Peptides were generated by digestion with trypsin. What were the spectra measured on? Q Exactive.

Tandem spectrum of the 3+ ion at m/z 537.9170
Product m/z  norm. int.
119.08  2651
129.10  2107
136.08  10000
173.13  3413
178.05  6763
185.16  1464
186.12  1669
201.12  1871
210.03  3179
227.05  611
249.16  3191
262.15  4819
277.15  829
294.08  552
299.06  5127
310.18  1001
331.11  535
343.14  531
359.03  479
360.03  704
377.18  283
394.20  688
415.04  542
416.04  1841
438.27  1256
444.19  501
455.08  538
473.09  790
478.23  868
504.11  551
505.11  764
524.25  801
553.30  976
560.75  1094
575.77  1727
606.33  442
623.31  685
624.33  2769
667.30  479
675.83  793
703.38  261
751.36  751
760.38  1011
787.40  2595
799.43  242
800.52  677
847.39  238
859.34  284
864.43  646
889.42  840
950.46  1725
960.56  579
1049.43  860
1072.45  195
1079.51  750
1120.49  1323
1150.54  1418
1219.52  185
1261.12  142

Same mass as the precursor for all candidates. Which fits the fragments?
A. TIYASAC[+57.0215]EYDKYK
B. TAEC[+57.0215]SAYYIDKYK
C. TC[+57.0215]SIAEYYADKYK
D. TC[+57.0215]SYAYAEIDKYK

C, i.e. TC[+57.0215]SIAEYYADKYK.

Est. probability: 99%
Annotated peaks: y1-H2O 129.10, immonium Y 136.08, y4 2+ 277.15, y2 310.18, b3-H2O 331.11, y6 2+ 394.20, y3 438.27, b4-H2O 444.19, internal YADK 478.23, y4 553.30, y9 2+ 575.77, y5-H2O 606.33, y10-H2O 2+ 623.31, y5 624.33, y11 2+ 675.83, y6 787.40, y7 950.46, y8 1079.51, y9 1150.54